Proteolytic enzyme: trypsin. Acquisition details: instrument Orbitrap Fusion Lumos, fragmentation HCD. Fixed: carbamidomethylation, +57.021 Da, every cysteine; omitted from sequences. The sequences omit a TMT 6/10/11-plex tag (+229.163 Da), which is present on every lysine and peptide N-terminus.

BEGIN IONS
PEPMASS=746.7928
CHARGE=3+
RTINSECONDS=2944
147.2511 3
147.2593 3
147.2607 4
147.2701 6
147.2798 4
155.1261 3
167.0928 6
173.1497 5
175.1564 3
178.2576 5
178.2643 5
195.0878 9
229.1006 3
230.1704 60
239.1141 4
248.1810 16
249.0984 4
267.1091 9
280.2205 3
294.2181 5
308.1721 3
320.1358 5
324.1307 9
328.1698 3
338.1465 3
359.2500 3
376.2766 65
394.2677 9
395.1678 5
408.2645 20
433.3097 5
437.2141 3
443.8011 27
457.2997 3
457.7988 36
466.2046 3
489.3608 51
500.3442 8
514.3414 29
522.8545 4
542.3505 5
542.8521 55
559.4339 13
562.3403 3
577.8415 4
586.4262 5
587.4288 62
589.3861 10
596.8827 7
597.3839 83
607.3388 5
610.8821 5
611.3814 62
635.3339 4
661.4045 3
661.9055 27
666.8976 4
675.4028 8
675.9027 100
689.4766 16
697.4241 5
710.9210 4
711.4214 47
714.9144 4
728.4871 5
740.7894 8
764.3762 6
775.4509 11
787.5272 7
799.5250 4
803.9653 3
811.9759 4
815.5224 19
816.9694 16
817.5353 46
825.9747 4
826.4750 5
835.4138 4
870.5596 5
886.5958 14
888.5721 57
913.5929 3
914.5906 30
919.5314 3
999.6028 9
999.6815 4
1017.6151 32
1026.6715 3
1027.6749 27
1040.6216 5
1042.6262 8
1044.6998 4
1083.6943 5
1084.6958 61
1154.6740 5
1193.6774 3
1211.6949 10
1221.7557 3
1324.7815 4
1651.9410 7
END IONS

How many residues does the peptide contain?
Number of residues: 15.

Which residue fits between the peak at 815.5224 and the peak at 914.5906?
The spacing of 99.0682 matches valine (V), whose residue mass is 99.0684.

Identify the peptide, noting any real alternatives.
1. KPMVLGHEAAGTVIK (confidence 0.99)

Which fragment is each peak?
y1 376.2766, y2 489.3608, y4 689.4766, y6 817.5353, y7 888.5721, y8 1017.6151, y9 1154.6740, y9++ 577.8415, y10 1211.6949, y11 1324.7815, y14 1651.9410, y14++ 826.4750, b1 587.4288, b1++ 294.2181, b3 815.5224, b3++ 408.2645, b4 914.5906, b4++ 457.7988, b5 1027.6749, b5++ 514.3414, b6 1084.6958, b6++ 542.8521, b7 1221.7557, b7++ 611.3814, b8++ 675.9027, b9++ 711.4214, b11++ 775.4509, b12++ 825.9747, y1-NH3 359.2500, y5-H2O 728.4871, y6-H2O 799.5250, y7-H2O 870.5596, y8-H2O 999.6028, y10-H2O 1193.6774, b8-H2O++ 666.8976, b12-H2O++ 816.9694, a1 559.4339, a3 787.5272, a4 886.5958, a5 999.6815, precursor-H2O+++ 740.7894, int(GH-CO) 167.0928, int(GH) 195.0878, int(PM) 229.1006, int(HE-CO) 239.1141, int(HE-H2O) 249.0984, int(HE) 267.1091, int(LGH) 308.1721, int(HEA-H2O) 320.1358, int(GHE) 324.1307, int(PMV) 328.1698, int(HEA) 338.1465, int(GHEA) 395.1678, int(LGHE) 437.2141, int(PMVLGH) 635.3339, intact tag 230.1704

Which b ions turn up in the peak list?
b1, b3, b4, b5, b6, b7, b8, b9, b11 and b12.

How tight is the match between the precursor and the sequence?
The error is +1.2 ppm relative to the theoretical m/z of 746.7919.

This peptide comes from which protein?
Sorbitol dehydrogenase (Sord, G3H0S4), residues 64 to 78; it is shared, with other genes numbering 1.